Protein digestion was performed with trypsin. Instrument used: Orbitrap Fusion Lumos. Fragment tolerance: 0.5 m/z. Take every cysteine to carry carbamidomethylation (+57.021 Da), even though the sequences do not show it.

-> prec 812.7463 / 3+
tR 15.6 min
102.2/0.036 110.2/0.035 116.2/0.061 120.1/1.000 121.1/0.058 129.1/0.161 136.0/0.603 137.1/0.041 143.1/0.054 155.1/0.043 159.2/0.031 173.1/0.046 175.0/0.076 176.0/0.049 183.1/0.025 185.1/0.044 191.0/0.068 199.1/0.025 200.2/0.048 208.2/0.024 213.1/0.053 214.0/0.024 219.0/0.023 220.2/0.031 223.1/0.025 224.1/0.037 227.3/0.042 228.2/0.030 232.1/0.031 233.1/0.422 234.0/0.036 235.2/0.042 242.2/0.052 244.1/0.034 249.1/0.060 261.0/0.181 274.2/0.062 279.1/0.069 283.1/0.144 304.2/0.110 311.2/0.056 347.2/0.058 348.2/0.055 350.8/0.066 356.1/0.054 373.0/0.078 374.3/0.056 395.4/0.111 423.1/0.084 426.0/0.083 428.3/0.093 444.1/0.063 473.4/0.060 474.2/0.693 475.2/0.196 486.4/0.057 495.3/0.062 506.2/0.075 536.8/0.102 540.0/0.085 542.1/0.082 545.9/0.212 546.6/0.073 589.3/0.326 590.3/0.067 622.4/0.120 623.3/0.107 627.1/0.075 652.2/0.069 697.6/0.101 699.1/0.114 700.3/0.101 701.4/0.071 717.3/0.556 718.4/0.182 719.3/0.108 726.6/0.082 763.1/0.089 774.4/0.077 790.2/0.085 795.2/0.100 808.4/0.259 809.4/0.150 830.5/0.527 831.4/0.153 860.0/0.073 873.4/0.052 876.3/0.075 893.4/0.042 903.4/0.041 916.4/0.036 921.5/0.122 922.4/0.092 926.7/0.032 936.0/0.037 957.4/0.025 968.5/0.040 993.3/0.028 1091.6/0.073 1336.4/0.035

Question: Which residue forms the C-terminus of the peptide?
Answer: That is arginine (R).

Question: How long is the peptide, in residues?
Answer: The peptide has 21 residues.

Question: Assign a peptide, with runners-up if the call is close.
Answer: AKAFGFSVIFYDPYLQDGIER
ID confidence: very high
Could also be: none

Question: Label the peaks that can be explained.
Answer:
m/z 175.0: y_1 +R
m/z 304.2: y_2 +E
m/z 474.2: y_4 +GI
m/z 589.3: y_5 +D
m/z 717.3: y_6 +Q
m/z 830.5: y_7 +L
m/z 545.9: y_9^2 +PY
m/z 200.2: b_2 +AK
m/z 622.4: b_6
m/z 808.4: b_8 +SV
m/z 921.5: b_9 +I
m/z 183.1: b_2-17
m/z 120.1: imm(F)
m/z 136.0: imm(Y)
m/z 590.3: y_5+i
m/z 718.4: y_6+i
m/z 809.4: b_8+i
m/z 831.4: y_7+i
m/z 922.4: b_9+i